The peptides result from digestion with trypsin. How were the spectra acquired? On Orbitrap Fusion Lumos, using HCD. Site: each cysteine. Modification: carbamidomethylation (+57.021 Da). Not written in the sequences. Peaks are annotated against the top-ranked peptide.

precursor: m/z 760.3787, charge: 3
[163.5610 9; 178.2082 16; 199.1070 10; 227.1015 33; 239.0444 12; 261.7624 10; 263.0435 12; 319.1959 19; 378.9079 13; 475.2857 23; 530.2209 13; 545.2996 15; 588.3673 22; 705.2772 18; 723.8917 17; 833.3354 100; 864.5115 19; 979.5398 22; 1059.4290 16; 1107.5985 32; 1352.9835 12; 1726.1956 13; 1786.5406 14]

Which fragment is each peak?
199.11 int(PE-CO), 227.10 int(PE), 319.20 y(3), 475.29 y(5), 530.22 b(8)^2, 545.30 y(10)-H2O^2, 588.37 y(6), 705.28 b(5), 723.89 y(13)^2, 833.34 b(6), 864.51 y(8), 979.54 y(9), 1059.43 b(8), 1107.60 y(10)

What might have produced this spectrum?
HM(ox)WSFQPEIQDYLLGVTAK
Conf.: almost certain

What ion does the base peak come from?
That's b(6) at m/z 833.3354, in other words the first 6 residues (HMWSFQ), charge 1+.

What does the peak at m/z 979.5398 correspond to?
You are looking at y(9) at m/z 979.5398, which corresponds to the last 9 residues (DYLLGVTAK), charge 1+.